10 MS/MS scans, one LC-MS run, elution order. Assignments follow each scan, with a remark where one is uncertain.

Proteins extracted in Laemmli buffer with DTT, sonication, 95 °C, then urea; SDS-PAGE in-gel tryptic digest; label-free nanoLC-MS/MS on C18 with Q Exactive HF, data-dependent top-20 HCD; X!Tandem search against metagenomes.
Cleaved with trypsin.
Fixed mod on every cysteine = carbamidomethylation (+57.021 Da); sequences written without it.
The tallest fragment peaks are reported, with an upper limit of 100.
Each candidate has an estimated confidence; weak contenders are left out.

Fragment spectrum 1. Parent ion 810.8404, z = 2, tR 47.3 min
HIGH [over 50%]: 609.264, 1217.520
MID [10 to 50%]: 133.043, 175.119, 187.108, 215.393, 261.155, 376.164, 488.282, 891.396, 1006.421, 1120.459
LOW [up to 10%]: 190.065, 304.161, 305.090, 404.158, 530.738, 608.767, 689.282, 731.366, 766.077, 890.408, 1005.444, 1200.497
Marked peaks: 175.119 y1 +R, 304.161 y2 +E, 488.282 y4 +AI, 731.366 y6 +QN[+0.9840], 891.396 y7 +C, 1006.421 y8 +D, 1120.459 y9 +N, 1217.520 y10 +P, 609.264 y10++, 689.282 y11++ +C, 187.108 b2 +VS, 404.158 b4 +GC, 1200.497 y10-NH3, 376.164 a4, 305.090 SGC internal, 133.043 imm C(cam)
Suggested sequence: VSGCPNDCQN[+0.9840]AIER, fairly confident; alternatively VSGCPNDCQ[+0.9840]NAIER, doubtful
These differ only in where the modification sits.
Modified residues: deamidation on N10
Observed mass: 1619.666 Da
Order not fixed by the main ion series: V1-S2, Q9-N10, A11-I12

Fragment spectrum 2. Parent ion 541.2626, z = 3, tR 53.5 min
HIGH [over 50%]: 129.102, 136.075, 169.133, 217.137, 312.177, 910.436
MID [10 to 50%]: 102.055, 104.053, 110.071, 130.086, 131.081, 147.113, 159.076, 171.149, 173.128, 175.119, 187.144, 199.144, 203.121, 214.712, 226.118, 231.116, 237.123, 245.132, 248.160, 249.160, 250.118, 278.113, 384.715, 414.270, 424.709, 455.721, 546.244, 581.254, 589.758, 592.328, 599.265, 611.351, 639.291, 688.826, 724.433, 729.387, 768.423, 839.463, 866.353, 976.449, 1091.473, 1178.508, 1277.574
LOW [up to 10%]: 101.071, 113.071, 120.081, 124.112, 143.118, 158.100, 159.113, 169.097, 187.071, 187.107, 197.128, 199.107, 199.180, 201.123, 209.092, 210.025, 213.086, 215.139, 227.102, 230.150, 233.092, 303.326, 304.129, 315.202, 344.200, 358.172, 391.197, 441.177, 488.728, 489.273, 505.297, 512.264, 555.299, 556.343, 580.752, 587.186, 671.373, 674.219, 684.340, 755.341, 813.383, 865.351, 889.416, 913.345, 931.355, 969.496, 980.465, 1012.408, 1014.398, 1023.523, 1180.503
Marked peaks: 147.113 y1 +K, 248.160 y2 +T, 505.297 y5 +GTV, 592.328 y6 +S, 729.387 y7 +H, 889.416 y8 +C, 976.449 y9 +S, 488.728 y9++, 1091.473 y10 +D, 546.244 y10++, 1178.508 y11 +S, 589.758 y11++, 1277.574 y12 +V, 639.291 y12++, 688.826 y13++ +V, 245.132 b2 +IM, 344.200 b3 +V, 129.102 y1-H2O, 130.086 y1-NH3, 230.150 y2-H2O, 580.752 y11-H2O++, 217.137 a2, 104.053 imm M, 110.071 imm H, 581.254 y11-H2O++ isotope
Suggested sequence: IMVVSDSCHSGTVTK isolated at M+1, confident
Modified residues: only the fixed ones
Observed mass: 1620.766 Da (M+1 peak)
Order not fixed by the main ion series: I1-M2, G11-V13

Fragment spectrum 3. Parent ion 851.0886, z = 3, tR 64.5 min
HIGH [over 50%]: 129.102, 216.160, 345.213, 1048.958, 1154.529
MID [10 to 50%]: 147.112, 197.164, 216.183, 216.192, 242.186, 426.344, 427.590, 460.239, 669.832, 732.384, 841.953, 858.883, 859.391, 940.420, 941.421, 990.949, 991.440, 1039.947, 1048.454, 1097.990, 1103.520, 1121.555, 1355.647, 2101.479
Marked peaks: 147.112 y1 +K, 345.213 y3 +PT, 460.239 y4 +D, 732.384 y7 +SGK, 1121.555 y12, 1355.647 y14 +PH, 858.883 y18++, 940.420 y19++ +Y, 990.949 y20++ +T, 1048.454 y21++ +D, 1097.990 y22++ +V, 1154.529 y23++ +I, 242.186 b2 +KI, 129.102 y1-H2O, 669.832 y14-NH3++, 1039.947 y21-NH3++, 859.391 y18++ isotope, 1048.958 y21++ isotope
Suggested sequence: KIIVDTYGGSCPHGGGAFSGKDPTK isolated at M+2, confident
Modified residues: only the fixed ones
Observed mass: 2550.244 Da (M+2 peak)
Order not fixed by the main ion series: K1-I2, G8-C11, P12-H13, G14-F18, S19-K21, P23-T24

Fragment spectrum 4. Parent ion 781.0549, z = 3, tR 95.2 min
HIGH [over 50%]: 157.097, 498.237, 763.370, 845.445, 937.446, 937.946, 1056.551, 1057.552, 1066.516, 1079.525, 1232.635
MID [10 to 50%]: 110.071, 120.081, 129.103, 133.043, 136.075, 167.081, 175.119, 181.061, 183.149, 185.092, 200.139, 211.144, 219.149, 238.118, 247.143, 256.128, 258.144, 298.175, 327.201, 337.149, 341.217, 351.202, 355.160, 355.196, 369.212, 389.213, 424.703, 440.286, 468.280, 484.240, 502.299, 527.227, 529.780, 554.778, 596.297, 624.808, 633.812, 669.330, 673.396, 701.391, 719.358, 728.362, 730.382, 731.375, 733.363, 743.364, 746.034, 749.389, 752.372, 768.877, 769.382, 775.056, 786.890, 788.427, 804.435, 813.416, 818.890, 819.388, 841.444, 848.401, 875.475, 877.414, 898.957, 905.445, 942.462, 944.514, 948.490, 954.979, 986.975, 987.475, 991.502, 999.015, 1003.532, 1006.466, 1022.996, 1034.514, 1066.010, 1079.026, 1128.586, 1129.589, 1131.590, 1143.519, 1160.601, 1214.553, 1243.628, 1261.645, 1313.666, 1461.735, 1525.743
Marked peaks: 175.119 y1 +R, 1214.553 y10, 1525.743 y13 +PTL, 763.370 y13++, 937.446 y16++ +GYQ, 986.975 y17++ +V, 1066.010 y19++ +SA, 743.364 y20+++ +P, 211.144 b2 +IP, 298.175 b3 +S, 369.212 b4 +A, 468.280 b5 +V, 1461.735 y13-CH4SO, 731.375 y13-CH4SO++, 818.890 y14-NH3++, 905.445 y16-CH4SO++, 954.979 y17-CH4SO++, 351.202 b4-H2O, 183.149 a2, 341.217 a4, 440.286 a5, 775.056 precursor-H2O+++, 136.075 imm Y, 819.388 y14-NH3++ isotope, 937.946 y16++ isotope, 987.475 y17++ isotope, 1066.516 y19++ isotope
Suggested sequence: IPSAVGYQPTLSREM[+15.9949]GALQER, carrying a sodium ion in place of a proton (+21.982 Da) at an undetermined site, tentative
Observed mass: 2340.143 Da

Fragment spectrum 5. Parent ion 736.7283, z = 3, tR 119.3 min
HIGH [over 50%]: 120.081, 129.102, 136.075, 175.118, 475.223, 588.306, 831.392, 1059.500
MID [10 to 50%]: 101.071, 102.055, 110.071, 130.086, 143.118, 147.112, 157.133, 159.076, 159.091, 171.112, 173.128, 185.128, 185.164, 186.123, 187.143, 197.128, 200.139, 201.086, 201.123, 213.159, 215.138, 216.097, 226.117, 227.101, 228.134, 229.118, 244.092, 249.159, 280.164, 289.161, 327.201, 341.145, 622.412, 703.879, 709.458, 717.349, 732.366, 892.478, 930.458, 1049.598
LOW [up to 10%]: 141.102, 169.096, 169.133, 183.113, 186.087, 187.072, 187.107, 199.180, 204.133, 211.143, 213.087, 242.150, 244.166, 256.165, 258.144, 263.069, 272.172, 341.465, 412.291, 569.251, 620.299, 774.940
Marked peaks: 175.118 y1 +R, 289.161 y2 +N, 475.223 y4 +GE, 588.306 y5 +L, 717.349 y6 +E, 831.392 y7 +N, 930.458 y8 +V, 1059.500 y9 +E, 412.291 b4, 709.458 b7 +PSL, 1049.598 b10 +PEN, 341.145 PEN internal, 569.251 PENVE internal, 102.055 imm E
Suggested sequence: IKVAPSLPENVEVNELGENR isolated at M+1, confident
Modified residues: none
Observed mass: 2207.163 Da (M+1 peak)
Order not fixed by the main ion series: I1-A4, P5-L7, P8-N10, G17-E18

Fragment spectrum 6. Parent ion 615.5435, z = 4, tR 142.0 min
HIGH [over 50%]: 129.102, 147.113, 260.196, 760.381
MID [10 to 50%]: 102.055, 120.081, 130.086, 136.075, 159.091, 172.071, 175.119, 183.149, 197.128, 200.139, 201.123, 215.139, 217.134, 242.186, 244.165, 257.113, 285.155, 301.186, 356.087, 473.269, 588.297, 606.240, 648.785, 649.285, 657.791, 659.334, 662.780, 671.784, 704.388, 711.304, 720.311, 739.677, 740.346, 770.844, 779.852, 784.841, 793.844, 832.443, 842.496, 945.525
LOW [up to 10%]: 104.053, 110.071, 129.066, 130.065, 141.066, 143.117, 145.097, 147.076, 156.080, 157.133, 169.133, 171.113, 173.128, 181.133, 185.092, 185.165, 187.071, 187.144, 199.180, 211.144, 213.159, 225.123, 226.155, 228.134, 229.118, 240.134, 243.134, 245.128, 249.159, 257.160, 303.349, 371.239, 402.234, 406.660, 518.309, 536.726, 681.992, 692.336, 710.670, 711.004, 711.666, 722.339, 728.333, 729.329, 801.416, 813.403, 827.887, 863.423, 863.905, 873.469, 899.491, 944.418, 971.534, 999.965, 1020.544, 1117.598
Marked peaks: 147.113 y1 +K, 244.165 y2 +P, 301.186 y3 +G, 402.234 y4 +T, 473.269 y5 +A, 588.297 y6 +D, 659.334 y7 +A, 760.381 y8 +T, 873.469 y9 +I, 1020.544 y10 +F, 863.423 y16++, 243.134 b2 +EL, 129.102 y1-H2O, 130.086 y1-NH3, 226.155 y2-H2O, 228.134 y5-H2O++, 225.123 b2-H2O, 102.055 a1, 215.139 a2, 120.081 imm F
Suggested sequence: ELSSSTETEINLPFITADATGPK with a calcium ion in place of two protons (+37.947 Da); the site is not settled, fairly confident
Observed mass: 2458.145 Da

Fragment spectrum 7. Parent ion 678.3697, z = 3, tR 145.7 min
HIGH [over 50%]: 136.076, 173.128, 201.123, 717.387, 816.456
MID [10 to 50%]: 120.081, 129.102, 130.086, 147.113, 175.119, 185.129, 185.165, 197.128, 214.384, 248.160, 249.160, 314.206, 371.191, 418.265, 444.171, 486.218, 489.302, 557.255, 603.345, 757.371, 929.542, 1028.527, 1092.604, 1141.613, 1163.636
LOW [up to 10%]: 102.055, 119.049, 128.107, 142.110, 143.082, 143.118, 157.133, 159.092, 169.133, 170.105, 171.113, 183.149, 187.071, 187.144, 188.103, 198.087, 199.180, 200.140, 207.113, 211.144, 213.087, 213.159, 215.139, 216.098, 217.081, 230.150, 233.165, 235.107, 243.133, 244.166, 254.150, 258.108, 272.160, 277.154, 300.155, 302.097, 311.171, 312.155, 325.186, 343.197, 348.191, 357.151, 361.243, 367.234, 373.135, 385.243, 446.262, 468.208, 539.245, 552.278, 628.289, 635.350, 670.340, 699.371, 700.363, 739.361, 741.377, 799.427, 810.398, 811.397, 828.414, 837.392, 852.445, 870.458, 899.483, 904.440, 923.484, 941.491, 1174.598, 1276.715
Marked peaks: no ion series assigned
Suggested sequence: not identified
Observed mass: 2032.087 Da

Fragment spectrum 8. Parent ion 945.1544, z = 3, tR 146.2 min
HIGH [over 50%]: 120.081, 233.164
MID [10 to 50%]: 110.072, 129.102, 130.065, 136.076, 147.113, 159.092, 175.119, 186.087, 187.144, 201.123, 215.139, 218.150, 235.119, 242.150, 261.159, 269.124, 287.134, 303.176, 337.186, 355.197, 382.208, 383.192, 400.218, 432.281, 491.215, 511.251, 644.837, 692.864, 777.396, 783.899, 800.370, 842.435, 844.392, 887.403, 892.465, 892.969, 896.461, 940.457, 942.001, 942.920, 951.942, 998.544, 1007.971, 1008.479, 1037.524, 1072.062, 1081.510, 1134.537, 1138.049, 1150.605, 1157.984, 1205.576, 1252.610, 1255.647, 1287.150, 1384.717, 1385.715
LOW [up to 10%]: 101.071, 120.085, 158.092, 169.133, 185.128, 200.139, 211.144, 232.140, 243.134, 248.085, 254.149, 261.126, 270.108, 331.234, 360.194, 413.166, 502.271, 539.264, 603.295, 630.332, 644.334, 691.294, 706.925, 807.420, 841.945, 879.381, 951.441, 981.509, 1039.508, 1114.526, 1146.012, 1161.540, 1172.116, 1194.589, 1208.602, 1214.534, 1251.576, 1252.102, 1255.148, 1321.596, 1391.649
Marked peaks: 147.113 y1 +K, 218.150 y2 +A, 331.234 y3 +I, 432.281 y4 +T, 1037.524 y10, 1150.605 y11 +I, 644.334 y12++ +H, 1384.717 y13 +P, 692.864 y13++, 841.945 y16++ +ALN, 892.465 y17++ +T, 942.001 y18++ +V, 998.544 y19++ +L, 1072.062 y20++ +M[+15.9949], 1172.116 y22++ +SL, 1287.150 y24++ +N[+0.9840]D, 261.159 b2 +FL, 491.215 b4 +N[+0.9840]D, 951.441 b8, 1252.102 b23++, 129.102 y1-H2O, 200.139 y2-H2O, 201.123 y2-NH3, 400.218 y8-H2O++, 1255.148 y24-CH4SO++, 1134.537 b10-NH3, 1205.576 b11-NH3, 233.164 a2, 158.092 NA-CO internal, 185.128 AL internal, 186.087 NA internal, 187.144 TI-CO internal, 215.139 TI internal, 235.119 PH internal, 261.126 LM[+15.9949] internal, 360.194 M[+15.9949]LV internal, 110.072 imm H, 120.081 imm F, 136.076 imm Y, 892.969 y17++ isotope, 1252.610 b23++ isotope, 1255.647 y24-CH4SO++ isotope, 1385.715 y13 isotope
Suggested sequence: FLN[+0.9840]DSLM[+15.9949]LVTALNPHIGYENAATIAK, fairly confident
Modified residues: deamidation on N3 and oxidation on M7
Observed mass: 2832.441 Da
Order not fixed by the main ion series: F1-L2, N3-D4, S5-L6, A11-N13, G17-A22

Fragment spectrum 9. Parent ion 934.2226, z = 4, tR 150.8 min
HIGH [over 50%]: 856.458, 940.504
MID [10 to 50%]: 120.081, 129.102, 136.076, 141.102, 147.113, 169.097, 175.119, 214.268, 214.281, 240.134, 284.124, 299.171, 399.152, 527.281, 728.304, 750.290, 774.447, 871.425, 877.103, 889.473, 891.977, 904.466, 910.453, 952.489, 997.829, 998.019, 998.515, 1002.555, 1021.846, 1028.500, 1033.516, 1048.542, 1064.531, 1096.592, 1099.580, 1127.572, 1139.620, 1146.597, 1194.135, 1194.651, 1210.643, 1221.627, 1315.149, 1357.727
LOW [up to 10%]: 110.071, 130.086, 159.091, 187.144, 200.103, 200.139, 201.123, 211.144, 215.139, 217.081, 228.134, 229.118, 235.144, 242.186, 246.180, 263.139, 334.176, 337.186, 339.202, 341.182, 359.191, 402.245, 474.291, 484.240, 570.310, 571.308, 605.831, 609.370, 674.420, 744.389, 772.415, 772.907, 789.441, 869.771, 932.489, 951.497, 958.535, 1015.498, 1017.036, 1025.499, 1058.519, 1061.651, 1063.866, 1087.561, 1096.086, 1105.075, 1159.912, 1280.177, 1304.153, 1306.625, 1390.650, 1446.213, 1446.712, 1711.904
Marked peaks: no ion series assigned
Suggested sequence: not identified
Observed mass: 3732.861 Da

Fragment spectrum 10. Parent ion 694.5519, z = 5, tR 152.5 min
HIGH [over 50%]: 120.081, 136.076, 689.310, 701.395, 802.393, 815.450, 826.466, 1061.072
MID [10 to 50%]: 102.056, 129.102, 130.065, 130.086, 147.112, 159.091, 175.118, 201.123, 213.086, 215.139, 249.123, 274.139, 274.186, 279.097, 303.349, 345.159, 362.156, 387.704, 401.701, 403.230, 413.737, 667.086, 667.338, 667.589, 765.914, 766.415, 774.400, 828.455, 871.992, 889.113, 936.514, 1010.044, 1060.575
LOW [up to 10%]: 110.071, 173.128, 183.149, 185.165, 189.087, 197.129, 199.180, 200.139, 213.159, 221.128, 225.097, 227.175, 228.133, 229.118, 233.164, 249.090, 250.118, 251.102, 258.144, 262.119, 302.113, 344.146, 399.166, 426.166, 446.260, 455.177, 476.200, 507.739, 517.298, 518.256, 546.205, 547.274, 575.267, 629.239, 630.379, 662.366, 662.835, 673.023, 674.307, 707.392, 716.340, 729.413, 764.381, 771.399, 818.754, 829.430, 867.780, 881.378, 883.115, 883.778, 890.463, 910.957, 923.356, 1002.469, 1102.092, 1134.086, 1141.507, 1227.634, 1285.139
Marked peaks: 175.118 y1 +R, 274.186 y2 +V, 403.230 y3 +E, 518.256 y4 +D, 701.395 y11++, 765.914 y12++ +E, 815.450 y13++ +V, 871.992 y14++ +L, 936.514 y15++ +E, 1010.044 y16++ +F, 1060.575 y17++ +T, 1134.086 y18++ +M[+15.9949], 889.113 y21+++ +PDW, 225.097 b2 +SH, 362.156 b3 +H, 476.200 b4 +N, 575.267 b5 +V, 689.310 b7 +GG, 345.159 b7++, 802.393 b8 +L, 401.701 b8++, 507.739 b10++ +PD, 1102.092 y18-CH4SO++, 344.146 b3-H2O, 547.274 a5, 774.400 a8, 185.165 LV-CO internal, 201.123 VE-CO internal, 213.086 PD internal, 213.159 LV internal, 221.128 TF-CO internal, 228.133 GGL internal, 229.118 VE internal, 249.090 M[+15.9949]T internal, 249.123 TF internal, 302.113 DW internal, 399.166 PDW internal, 102.056 imm E, 110.071 imm H, 120.081 imm F, 159.091 imm W, 766.415 y12++ isotope, 1061.072 y17++ isotope
Suggested sequence: SHHNVGGLPDWM[+15.9949]TFELVEPLREIFKDEVR isolated at M+2, fairly confident
Modified residues: oxidation on M12
Observed mass: 3467.723 Da (M+2 peak)
Order not fixed by the main ion series: S1-H2, P9-D10, P19-K25